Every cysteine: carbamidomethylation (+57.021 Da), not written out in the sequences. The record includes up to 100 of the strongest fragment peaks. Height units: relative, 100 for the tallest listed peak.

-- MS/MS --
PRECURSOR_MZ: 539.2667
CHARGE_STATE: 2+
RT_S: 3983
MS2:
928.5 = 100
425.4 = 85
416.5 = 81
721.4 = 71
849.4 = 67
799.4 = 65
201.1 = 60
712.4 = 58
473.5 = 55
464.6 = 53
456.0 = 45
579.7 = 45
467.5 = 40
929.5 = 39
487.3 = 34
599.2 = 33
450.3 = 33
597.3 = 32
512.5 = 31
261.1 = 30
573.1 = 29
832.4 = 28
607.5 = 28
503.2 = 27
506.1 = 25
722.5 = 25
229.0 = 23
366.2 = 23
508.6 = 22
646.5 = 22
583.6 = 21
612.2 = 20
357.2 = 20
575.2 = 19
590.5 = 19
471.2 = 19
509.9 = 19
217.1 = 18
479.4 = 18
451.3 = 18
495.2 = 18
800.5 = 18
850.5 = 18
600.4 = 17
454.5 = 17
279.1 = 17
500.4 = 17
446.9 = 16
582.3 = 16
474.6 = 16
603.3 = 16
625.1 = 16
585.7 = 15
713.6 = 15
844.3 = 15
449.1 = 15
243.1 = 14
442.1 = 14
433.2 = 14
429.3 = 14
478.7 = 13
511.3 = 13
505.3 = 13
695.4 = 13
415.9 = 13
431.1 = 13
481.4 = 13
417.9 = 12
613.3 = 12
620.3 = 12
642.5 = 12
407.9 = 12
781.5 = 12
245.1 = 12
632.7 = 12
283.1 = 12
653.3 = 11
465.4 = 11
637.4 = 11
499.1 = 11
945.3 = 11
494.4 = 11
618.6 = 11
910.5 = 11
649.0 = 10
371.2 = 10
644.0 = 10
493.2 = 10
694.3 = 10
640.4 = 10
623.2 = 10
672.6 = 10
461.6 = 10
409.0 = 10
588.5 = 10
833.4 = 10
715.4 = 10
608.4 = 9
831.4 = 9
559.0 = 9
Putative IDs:
  DIQNKLSEM (99%)
Mods: none
Elemental formula: C44H76N12O17S
Calculated monoisotopic mass: 1076.5172 Da
Intensity explained: 38%
Bonds covered: 7 of 8
Species: Schizosaccharomyces pombe
Measured neutral mass: 1076.519 Da
Stretches of unproven order: D1-I2
Peaks accounted for: b8 928.5, y7²⁺ 425.4, y6 721.4, y7 849.4, b7 799.4, a2 201.1, b6 712.4, b8 M+1 929.5, b5 599.2, y2-H2O 261.1, y7-NH3 832.4, y6 M+1 722.5, b2 229.0, y3 366.2, b3 357.2, b4 471.2, b7 M+1 800.5, y7 M+1 850.5, y2 279.1, b5-NH3 582.3, b6 M+1 713.6, y7-NH3 M+1 833.4, y7-H2O 831.4

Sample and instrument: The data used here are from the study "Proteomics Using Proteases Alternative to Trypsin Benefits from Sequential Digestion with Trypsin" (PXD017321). The specimen is from Schizosaccharomyces pombe OY26. Conditions of this sample: strain: oy26; material: whole cell lysate; extract: in-gel digest with AspN. Digestion of the proteins employed Asp-N. Fragmentation by CID; spectra measured on LTQ Orbitrap Elite. Fragment tolerance: 0.5 m/z.